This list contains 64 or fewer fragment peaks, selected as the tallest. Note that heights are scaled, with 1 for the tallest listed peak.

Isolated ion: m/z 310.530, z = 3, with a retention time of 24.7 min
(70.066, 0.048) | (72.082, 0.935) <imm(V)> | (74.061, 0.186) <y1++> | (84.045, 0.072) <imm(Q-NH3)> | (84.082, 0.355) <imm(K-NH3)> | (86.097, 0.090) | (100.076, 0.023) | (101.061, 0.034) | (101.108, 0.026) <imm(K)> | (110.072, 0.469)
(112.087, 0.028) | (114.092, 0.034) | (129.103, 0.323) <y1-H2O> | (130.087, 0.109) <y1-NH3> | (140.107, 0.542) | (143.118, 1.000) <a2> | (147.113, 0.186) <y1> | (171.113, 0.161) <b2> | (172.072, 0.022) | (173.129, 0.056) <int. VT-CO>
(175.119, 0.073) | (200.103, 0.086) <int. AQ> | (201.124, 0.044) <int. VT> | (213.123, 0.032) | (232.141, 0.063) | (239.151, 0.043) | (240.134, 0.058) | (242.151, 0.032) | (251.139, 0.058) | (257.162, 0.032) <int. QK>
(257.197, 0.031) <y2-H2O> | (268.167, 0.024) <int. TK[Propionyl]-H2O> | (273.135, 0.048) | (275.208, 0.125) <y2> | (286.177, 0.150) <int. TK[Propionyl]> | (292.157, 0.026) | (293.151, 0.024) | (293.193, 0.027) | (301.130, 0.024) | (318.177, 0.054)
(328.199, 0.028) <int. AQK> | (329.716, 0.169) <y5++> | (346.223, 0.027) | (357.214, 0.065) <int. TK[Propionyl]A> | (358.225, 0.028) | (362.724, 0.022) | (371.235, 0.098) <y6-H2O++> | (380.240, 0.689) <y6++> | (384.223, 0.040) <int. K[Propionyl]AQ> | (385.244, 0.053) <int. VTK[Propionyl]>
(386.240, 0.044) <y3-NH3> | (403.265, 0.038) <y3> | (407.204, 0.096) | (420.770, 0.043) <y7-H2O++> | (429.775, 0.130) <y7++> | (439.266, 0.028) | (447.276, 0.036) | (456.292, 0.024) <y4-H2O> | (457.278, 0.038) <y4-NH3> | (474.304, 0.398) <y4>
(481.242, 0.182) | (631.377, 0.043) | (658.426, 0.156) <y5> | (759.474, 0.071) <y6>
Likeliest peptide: AVTK[Propionyl]AQKK (high, 90%)
Mods: propionylation on K4
Molecular formula: C41H76N12O12
Calculated monoisotopic mass: 928.5706 Da
Intensity explained: 72%
Bond coverage: 7 of 7
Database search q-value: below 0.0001
Precursor neutral mass: 928.568 Da

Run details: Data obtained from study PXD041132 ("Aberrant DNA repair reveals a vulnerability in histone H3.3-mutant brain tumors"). The biological material was derived from Homo sapiens. The sample: strain: U2OS; material: cells (histone gel bands from total extract). The digestion used trypsin. Setup: Q Exactive HF, HCD.